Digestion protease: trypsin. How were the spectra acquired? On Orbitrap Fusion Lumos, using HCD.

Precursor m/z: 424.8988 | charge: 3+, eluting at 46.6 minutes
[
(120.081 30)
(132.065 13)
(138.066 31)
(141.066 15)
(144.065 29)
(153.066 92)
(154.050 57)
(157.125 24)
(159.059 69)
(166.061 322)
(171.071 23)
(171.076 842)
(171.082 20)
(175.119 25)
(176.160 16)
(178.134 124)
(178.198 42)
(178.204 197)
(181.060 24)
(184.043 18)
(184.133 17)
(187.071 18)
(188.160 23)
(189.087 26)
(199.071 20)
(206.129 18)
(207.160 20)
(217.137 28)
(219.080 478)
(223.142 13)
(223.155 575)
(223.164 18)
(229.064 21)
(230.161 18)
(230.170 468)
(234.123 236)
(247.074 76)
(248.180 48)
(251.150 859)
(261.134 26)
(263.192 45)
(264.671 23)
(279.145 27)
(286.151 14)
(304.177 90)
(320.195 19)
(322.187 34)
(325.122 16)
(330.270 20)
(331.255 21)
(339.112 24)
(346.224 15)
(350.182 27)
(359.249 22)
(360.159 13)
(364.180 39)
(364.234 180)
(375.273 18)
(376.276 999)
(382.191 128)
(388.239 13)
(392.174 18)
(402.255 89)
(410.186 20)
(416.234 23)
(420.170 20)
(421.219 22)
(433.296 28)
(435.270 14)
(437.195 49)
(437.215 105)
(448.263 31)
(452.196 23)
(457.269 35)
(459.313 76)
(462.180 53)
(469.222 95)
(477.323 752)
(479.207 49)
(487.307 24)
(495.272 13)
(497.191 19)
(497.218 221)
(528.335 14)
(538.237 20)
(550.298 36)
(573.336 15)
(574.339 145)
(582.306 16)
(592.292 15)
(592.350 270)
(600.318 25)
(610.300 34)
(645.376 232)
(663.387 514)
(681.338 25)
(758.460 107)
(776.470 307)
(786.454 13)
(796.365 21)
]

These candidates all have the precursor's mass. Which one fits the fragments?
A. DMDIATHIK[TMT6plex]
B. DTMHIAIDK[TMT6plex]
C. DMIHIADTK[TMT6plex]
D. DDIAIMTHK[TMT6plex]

Answer: C, DMIHIADTK[TMT6plex].

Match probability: 99%
Peaks accounted for:
ion	m/z
int AD	187.071
a2	219.080
int IH-28	223.155
b2-18	229.064
y2-18^2	230.161
cleaved tag	230.170
b2	247.074
int IH	251.150
int HIA	322.187
y1-17	359.249
b3	360.159
int IHI	364.234
y1	376.276
int MIH	382.191
int IHIA	435.270
int HIAD	437.215
y6-18^2	448.263
y6^2	457.269
y2-18	459.313
a4	469.222
y2	477.323
b4-18	479.207
int MIHI	495.272
b4	497.218
y3-18	574.339
a5	582.306
b5-18	592.292
y3	592.350
b5	610.300
y4-18	645.376
y4	663.387
b6	681.338
y5-18	758.460
y5	776.470
b7	796.365